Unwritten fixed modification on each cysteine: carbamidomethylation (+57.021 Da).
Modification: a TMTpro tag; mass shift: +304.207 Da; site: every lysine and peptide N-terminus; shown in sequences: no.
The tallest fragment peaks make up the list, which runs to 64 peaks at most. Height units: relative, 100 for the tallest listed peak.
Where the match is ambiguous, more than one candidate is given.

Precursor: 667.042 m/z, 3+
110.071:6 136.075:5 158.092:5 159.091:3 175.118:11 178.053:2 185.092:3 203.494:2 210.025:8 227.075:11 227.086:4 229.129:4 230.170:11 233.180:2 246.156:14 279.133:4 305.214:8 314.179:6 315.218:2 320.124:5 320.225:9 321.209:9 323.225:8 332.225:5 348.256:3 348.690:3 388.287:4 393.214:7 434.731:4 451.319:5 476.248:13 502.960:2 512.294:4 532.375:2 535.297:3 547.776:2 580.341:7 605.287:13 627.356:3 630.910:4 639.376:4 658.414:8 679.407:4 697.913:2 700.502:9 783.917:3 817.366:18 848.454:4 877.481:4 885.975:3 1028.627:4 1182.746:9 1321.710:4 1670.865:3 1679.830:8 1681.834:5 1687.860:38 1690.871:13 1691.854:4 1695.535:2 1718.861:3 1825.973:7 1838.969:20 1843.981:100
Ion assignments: 158.092 [y1-NH3]; 175.118 [y1]; 229.129 [y2-NH3]; 246.156 [y2]; 305.214 [cleaved tag]; 476.248 [y4]; 580.341 [b3]; 605.287 [y5]; 679.407 [b4]; 697.913 [b8++]; 783.917 [y11++]; 817.366 [y7]; 877.481 [b11++]; 1182.746 [b6]
Proposed peptide: GAFVAKPDETEAR [99%]
Chemical formula: C76[13C]14H145N19[15N]4O27
Calculated monoisotopic mass: 1998.1031 Da
Intensity explained: 23%
Bonds covered: 8 of 12
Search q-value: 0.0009
Order not shown by the fragments: G1-A2, A5-K6, P7-D8, T10-E11

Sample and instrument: Peptides were produced with trypsin as the protease. The instrument used was Orbitrap Exploris 480. Fragment peaks have been charge-reduced to 1+ wherever their charge could be determined.